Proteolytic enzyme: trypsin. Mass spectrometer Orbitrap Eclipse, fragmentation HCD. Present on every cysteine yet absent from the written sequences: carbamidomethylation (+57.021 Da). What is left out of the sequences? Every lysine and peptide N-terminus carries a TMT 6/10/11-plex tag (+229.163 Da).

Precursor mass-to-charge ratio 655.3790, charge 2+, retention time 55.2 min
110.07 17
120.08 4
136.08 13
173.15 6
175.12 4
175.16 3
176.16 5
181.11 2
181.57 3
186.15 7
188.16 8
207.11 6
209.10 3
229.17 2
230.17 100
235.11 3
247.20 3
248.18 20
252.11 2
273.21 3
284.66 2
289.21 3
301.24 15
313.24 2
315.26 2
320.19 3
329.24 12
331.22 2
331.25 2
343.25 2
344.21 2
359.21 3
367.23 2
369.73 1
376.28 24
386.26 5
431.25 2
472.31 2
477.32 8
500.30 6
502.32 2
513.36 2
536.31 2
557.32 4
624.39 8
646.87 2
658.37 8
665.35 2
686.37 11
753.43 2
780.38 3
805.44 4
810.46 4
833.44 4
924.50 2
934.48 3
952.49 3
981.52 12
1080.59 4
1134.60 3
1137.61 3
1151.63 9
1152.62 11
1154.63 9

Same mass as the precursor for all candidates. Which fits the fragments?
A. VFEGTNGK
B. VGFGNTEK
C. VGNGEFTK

Option C, VGNGEFTK.

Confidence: 99%
Identified fragments:
  230.17 cleaved tag
  376.28 y1
  301.24 a1
  981.52 y7
  329.24 b1
  686.37 b5
  477.32 y2
  624.39 y3
  658.37 a5
  500.30 b3
  386.26 b2
  810.46 y5
  833.44 b6
  805.44 a6
  557.32 b4
  120.08 immonium F
  934.48 b7
  472.31 a3
  924.50 y6
  646.87 precursor-NH3++
  753.43 y4